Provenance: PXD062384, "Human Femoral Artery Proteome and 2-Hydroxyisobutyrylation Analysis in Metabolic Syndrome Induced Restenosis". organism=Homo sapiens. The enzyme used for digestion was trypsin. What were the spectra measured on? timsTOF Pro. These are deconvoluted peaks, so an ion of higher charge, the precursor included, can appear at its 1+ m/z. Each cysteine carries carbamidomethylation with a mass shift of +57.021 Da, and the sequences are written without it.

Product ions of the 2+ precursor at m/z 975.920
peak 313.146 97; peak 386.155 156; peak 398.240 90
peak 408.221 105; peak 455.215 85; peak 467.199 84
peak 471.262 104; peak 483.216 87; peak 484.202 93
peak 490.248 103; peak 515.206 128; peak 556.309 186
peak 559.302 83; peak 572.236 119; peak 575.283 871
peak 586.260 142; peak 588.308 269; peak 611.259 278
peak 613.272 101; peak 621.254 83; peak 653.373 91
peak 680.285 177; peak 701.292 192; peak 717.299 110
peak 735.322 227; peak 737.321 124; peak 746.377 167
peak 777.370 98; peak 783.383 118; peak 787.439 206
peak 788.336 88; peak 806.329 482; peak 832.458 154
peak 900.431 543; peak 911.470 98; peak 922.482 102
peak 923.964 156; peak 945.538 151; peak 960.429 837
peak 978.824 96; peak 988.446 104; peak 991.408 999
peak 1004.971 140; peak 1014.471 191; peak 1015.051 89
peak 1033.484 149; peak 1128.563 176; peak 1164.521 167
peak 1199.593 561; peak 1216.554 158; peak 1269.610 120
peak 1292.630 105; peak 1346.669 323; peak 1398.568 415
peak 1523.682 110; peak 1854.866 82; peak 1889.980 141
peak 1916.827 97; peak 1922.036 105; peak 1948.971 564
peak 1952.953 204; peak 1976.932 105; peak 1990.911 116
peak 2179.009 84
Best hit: YQPCAWGQPQCPQSIM
P(correct): 80%
Runners-up: none
Peaks accounted for: {"b8": 991.408, "y5": 575.283, "y8": 960.429, "b6": 806.329, "internal-PQCPQ": 611.259, "y6": 735.322, "internal-PCAW": 515.206, "y6-18": 717.299}